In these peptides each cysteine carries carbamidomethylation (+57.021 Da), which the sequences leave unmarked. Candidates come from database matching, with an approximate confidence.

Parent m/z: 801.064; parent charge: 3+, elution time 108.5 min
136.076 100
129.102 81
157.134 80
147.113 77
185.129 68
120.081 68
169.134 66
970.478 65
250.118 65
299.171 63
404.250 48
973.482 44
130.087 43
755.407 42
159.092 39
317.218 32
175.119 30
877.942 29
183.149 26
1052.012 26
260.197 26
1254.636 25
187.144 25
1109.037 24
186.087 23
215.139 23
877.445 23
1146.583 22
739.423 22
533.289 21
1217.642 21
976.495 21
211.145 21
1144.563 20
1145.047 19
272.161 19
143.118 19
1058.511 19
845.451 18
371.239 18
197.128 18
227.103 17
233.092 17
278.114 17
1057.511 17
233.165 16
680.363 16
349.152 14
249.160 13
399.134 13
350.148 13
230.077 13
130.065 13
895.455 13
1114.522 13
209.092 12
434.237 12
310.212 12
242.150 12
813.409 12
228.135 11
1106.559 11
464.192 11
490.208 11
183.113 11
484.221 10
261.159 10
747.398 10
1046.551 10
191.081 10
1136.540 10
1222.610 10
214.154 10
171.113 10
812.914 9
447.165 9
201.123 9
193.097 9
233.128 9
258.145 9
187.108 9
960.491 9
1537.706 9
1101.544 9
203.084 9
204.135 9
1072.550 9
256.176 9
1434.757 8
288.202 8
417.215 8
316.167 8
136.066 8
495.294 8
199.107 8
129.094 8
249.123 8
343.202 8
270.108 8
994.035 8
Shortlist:
#1 IANYWEDVRPVYSQFESGLK [secure, 99%]
Modified residues: none
Bonds covered: 16 of 19
Precursor neutral mass: 2400.170 Da
Order not shown by the fragments: V8-R9, P10-V11, S13-Q14
Fragment assignments: 147.113: y(1) | 260.197: y(2) | 317.218: y(3) | 404.250: y(4) | 533.289: y(5) | 680.363: y(6) | 895.455: y(8) | 1058.511: y(9) | 1254.636: y(11) | 755.407: y(13)++ | 812.914: y(14)++ | 877.445: y(15)++ | 970.478: y(16)++ | 1052.012: y(17)++ | 1109.037: y(18)++ | 1144.563: y(19)++ | 185.129: b(2) | 299.171: b(3) | 129.102: y(1)-H2O | 130.087: y(1)-NH3 | 258.145: y(5)-H2O++ | 157.134: a(2) | 143.118: GL-CO internal | 169.134: PV-CO internal | 171.113: GL internal | 186.087: AN internal | 197.128: PV internal | 250.118: NY-CO internal | 256.176: VR internal | 278.114: NY internal | 349.152: ANY internal | 350.148: YW internal | 464.192: NYW internal | 120.081: immonium F | 136.076: immonium Y | 159.092: immonium W | 813.409: y(14)++ isotope | 877.942: y(15)++ isotope

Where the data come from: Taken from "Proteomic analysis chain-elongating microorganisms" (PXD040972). Experimental condition: organism: Clostridium kluyveri-dominated enrichment culture; material: cell pellet; medium: mineral medium. The protease used was trypsin. Recorded with HCD fragmentation (instrument: Q Exactive).